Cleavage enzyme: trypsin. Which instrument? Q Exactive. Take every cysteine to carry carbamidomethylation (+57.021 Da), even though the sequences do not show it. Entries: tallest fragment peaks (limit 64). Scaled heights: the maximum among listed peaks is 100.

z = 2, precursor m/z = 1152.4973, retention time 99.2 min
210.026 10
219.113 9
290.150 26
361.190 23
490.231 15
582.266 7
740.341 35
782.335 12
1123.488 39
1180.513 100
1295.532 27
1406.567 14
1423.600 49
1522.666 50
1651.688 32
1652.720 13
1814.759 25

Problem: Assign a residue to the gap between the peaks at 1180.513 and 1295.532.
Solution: The distance between the peaks is 115.019, which fits the residue mass of aspartate (D), 115.027.

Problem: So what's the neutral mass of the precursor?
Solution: 2302.980 Da, where the mass equals 2 times (m/z − 1.00728).

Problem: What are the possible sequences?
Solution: AFAAEYEVQDGPNGDGEMFTR 99%

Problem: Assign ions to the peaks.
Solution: b2 = 219.113, b3 = 290.150, b4 = 361.190, b5 = 490.231, y6 = 740.341, b7 = 782.335, y10 = 1123.488, y11 = 1180.513, y12 = 1295.532, y13-NH3 = 1406.567, y13 = 1423.600, y14 = 1522.666, y15 = 1651.688, y16 = 1814.759

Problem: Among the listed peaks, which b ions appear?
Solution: b2, b3, b4, b5 and b7.

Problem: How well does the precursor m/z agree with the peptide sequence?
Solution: The calculated m/z comes out at 1152.4973, for an error of 0.0 ppm.